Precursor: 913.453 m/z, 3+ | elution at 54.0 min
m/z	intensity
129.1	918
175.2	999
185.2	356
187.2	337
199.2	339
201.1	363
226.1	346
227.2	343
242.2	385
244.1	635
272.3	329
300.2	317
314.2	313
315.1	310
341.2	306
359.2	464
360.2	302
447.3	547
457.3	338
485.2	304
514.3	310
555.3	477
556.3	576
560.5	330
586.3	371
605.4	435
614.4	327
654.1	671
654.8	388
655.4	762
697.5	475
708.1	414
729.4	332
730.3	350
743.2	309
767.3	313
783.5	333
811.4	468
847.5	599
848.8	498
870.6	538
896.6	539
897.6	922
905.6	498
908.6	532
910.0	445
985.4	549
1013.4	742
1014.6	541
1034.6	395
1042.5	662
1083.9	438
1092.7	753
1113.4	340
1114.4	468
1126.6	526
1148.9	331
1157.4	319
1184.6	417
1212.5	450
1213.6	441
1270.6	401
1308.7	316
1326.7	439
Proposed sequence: KENALVQMADANQAQLAMNHLSGQR [very strong, 99%]
Mods: none
Calculated mass: 2737.3388 Da
Explained intensity: 27%
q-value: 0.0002
From protein: Polypyrimidine tract-binding protein 3 (PTBP3, O95758)
Location: 395-419
Protein's organism: Homo sapiens
Observed mass: 2737.337 Da
Identified fragments:
mz,ion
175.2,y1
360.2,y3
447.3,y4
560.5,y5
697.5,y6
811.4,y7
1013.4,y9
1126.6,y10
1042.5,y19^2
1148.9,y21^2
556.3,b5
655.4,b6
783.5,b7
586.3,b11^2
1014.6,y9 isotope

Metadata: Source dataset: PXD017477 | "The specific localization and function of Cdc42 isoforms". Sample: Homo sapiens. Recorded for this sample: strain: HEK; material: cell lysate; extract: GFP-Trap immunoprecipitation, on-bead trypsin/LysC digest; time: 2 days after transfection. Digestion: trypsin. Mass spectrometer: Orbitrap Fusion. Fragmentation method: HCD. Fragment m/z values are accurate only to about 0.5.